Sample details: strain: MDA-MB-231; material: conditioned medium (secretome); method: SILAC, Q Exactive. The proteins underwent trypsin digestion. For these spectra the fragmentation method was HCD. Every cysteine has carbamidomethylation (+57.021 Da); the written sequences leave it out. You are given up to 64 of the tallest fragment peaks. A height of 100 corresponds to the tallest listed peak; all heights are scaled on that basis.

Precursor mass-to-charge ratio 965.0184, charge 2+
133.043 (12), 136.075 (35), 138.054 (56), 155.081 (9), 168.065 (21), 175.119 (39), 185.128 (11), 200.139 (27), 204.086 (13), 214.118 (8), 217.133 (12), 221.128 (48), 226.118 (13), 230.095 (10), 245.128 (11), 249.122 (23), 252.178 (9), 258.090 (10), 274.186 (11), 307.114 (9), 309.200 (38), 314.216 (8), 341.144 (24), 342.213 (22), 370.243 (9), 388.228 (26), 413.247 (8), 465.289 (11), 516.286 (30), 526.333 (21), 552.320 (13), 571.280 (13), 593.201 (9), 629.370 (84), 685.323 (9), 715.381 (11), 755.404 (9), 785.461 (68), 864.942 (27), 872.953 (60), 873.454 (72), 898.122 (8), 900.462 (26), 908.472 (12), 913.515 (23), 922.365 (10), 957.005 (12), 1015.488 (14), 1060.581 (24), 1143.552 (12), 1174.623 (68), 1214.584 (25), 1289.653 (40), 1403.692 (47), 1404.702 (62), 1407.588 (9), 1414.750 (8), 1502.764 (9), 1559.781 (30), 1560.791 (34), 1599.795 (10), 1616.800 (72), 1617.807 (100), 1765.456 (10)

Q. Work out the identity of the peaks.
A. y1 at 175.12; b2 at 185.13; AK internal at 200.14; VN internal at 214.12; y2 at 274.19; KGGV internal at 342.21; b4 at 370.24; y3 at 388.23; y4 at 516.29; b6 at 526.33; y5 at 629.37; b8 at 755.40; y7 at 785.46; y16 2+ at 872.95; y16 2+ 13C at 873.45; y17 2+ at 908.47; y8 at 913.52; y9 at 1060.58; y10 at 1174.62; y11 at 1289.65; y12 at 1403.69; y12 13C at 1404.70; y13 at 1502.76; y14 at 1559.78; y14 13C at 1560.79; y15-NH3 at 1599.80; y15 at 1616.80; y15 13C at 1617.81

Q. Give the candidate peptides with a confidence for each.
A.
1. IAKGGVNDNFQGVLQNVR | 99%

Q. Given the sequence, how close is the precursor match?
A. Calculated m/z: 965.0187; error: -0.3 ppm.

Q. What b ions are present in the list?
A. b2, b4, b6 and b8.

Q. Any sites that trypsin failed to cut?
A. 1, namely after K3.